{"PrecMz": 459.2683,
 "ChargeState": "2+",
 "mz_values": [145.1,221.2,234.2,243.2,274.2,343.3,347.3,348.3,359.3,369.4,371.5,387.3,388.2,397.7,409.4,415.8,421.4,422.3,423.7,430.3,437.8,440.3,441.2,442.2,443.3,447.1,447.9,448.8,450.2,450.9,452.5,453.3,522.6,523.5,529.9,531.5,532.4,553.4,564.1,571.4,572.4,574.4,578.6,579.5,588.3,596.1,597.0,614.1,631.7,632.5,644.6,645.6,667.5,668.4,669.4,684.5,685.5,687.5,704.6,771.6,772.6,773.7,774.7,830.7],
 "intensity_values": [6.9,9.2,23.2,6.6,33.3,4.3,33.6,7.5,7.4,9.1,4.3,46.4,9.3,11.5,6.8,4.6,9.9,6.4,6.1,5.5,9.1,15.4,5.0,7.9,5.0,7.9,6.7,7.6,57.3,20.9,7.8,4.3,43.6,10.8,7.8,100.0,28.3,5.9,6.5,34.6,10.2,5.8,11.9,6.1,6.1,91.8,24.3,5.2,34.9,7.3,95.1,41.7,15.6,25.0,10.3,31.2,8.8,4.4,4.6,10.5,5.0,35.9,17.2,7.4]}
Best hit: SGELAIISK [99%]
Modified residues: none
Formula: C40H72N10O14
Precursor error: -1.0 ppm
Matched intensity: 59%
Bond coverage: 7 of 8
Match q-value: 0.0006
Precursor neutral mass: 916.522 Da
Residues whose order the peaks leave open: A5-I6
Interpreted peaks:
  145.1 b2
  234.2 y2
  274.2 b3
  347.3 y3
  359.3 a4
  369.4 b4-H2O
  387.3 b4
  388.2 b4 13C
  430.3 a5
  440.3 b5-H2O
  441.2 b5-H2O 13C
  450.2 precursor-H2O^2
  531.5 y5
  532.4 y5 13C
  553.4 b6-H2O
  571.4 b6
  572.4 b6 13C
  644.6 y6
  645.6 y6 13C
  684.5 b7
  685.5 b7 13C
  771.6 b8
  772.6 b8 13C
  773.7 y7
  774.7 y7 13C
  830.7 y8

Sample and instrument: The analysed material came from Selaginella moellendorffii. Sample conditions: run type: fraction series; material: green tissue; extract: native protein extract, size exclusion chromatography; fraction: SEC fraction 23. Digestion was done with trypsin. Analysis was carried out on Orbitrap Fusion Lumos. Expect fragment mass errors of up to 0.5 m/z.